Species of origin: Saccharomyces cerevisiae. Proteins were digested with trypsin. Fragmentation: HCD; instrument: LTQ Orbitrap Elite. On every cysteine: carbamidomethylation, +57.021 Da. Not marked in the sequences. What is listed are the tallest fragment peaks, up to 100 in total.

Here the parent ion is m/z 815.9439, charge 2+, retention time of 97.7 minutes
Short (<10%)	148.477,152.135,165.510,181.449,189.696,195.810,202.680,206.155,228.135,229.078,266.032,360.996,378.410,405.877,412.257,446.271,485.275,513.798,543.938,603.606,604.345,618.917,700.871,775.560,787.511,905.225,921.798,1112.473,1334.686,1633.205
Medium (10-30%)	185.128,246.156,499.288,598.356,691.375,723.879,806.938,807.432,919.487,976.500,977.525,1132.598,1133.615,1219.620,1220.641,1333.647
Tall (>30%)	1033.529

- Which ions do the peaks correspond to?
  185.128 (b2), 228.135 (internal-LN), 246.156 (y2), 412.257 (b4), 446.271 (y4), 499.288 (b5), 598.356 (b6), 604.345 (y6), 691.375 (y7), 723.879 (y14 2+), 806.938 (precursor-H2O 2+), 807.432 (precursor-NH3 2+), 919.487 (y8), 976.500 (y9), 1033.529 (y10), 1132.598 (y11), 1219.620 (y12)

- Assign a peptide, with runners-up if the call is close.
  LALNSVGGK[+100.0160]SSASIAR [99%]

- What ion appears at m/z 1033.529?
  m/z 1033.529 is y10: the last 10 residues (GGKSSASIAR), charge 1+.

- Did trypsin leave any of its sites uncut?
  No.

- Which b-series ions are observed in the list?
  b2, b4, b5 and b6.